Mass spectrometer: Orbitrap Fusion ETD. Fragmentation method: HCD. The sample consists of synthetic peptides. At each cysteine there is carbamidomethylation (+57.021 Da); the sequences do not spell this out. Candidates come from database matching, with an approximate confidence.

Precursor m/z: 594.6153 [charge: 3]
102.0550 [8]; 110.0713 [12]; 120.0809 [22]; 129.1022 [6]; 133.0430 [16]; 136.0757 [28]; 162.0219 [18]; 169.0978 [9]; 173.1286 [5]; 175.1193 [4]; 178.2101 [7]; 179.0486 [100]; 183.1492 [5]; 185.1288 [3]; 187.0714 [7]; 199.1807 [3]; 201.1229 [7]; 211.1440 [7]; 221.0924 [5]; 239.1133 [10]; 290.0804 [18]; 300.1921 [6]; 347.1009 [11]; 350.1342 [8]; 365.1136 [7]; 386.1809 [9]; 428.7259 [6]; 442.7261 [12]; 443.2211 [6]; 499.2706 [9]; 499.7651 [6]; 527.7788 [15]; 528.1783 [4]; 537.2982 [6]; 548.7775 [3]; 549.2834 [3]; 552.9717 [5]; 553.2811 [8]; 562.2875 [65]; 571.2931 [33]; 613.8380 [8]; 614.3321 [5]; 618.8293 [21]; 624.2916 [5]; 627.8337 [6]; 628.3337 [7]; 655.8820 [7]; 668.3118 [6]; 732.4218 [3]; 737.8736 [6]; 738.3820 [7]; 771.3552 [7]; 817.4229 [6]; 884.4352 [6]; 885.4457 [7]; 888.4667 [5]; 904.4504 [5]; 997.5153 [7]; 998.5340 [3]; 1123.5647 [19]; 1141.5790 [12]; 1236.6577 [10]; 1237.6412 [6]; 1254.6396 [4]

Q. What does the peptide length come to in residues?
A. Number of residues: 15.

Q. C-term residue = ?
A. Cysteine, C.

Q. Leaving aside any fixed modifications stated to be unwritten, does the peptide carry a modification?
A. Modifications to report: none.

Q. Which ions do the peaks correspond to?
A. y1 179.05; y3 365.11; y4 528.18; b2 239.11; b5 624.29; b6 771.36; b6(2+) 386.18; b7 884.44; b7(2+) 442.73; b8 997.52; b8(2+) 499.27; b9(2+) 527.78; b10 1141.58; b10(2+) 571.29; b11 1254.64; b11(2+) 627.83; b13(2+) 737.87; y2-H2O 290.08; y3-H2O 347.10; b10-H2O 1123.56; b10-H2O(2+) 562.29; b11-H2O 1236.66; b11-H2O(2+) 618.83; int SI-CO 173.13; int GE 187.07; int SI 201.12; int YG 221.09; int YGE 350.13; immonium E 102.06; immonium H 110.07; immonium F 120.08; immonium C(cam) 133.04; immonium Y 136.08; b7(2+) iso1 443.22; b8(2+) iso1 499.77; b11(2+) iso1 628.33; b13(2+) iso1 738.38; b7 iso1 885.45; b8 iso1 998.53; b11-H2O iso1 1237.64

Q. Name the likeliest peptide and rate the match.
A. THTFHFLLGSIYGEC [99%]

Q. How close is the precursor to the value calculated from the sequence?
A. Expected m/z 594.6154; deviation -0.1 ppm.

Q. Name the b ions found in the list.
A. b2, b5, b6, b7, b8, b9, b10, b11 and b13.

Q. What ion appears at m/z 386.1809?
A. For m/z 386.1809, the assignment is b6(2+): the first 6 residues (THTFHF), charge 2+.

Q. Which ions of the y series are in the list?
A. y1, y3 and y4.